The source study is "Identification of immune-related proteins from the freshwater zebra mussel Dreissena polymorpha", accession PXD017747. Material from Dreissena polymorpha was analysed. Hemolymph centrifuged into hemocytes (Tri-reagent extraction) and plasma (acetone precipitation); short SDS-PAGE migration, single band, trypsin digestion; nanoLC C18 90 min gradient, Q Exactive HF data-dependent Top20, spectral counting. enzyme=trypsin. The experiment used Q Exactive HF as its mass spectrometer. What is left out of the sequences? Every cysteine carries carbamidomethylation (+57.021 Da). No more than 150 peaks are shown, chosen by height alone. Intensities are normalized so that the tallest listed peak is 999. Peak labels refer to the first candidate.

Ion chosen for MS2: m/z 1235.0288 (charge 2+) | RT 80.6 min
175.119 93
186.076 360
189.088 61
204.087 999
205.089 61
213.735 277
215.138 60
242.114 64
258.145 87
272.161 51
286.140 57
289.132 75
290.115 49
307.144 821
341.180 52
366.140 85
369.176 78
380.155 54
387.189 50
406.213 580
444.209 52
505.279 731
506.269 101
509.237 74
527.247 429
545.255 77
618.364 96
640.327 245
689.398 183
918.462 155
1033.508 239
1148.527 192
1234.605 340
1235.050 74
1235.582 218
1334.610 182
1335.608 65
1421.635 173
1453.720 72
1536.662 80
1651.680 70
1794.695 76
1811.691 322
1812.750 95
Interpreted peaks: 307.144 y(2)+, 406.213 y(3)+, 505.279 y(4)+, 618.364 y(5)+, 689.398 y(6)+, 918.462 y(8)+, 1033.508 y(9)+, 1148.527 y(10)+, 1334.610 y(11)+, 1421.635 y(12)+, 1536.662 y(13)+, 1651.680 y(14)+, 286.140 b(3)+, 387.189 b(4)+, 444.209 b(5)+, 545.255 b(6)+, 289.132 y(2)-H2O+, 290.115 y(2)-NH3+, 1794.695 y(15)-NH3+, 369.176 b(4)-H2O+, 527.247 b(6)-H2O+, 640.327 b(7)-H2O+, 258.145 a(3)+, 215.138 LT internal, 272.161 GLT internal, 1335.608 y(11)+ M+1
Rank 1: N[Deamidated]GLTGTICDDSWDDNDAIVVCK, very strong
Modified residues: deamidation on N1
Molecular formula: C101H157N27O41S2
Calculated monoisotopic mass: 2468.0472 Da
Error: -1.7 ppm
Share of listed intensity explained: 59%
Backbone bonds with an ion: 16 of 21
From protein: SRCR domain-containing protein (DPMN_026702, A0A9D4LTW9)
Position in protein: 217-238
Precursor neutral mass: 2468.043 Da
Residues whose order the peaks leave open: N1-L3, I7-C8, N15-D16, C21-K22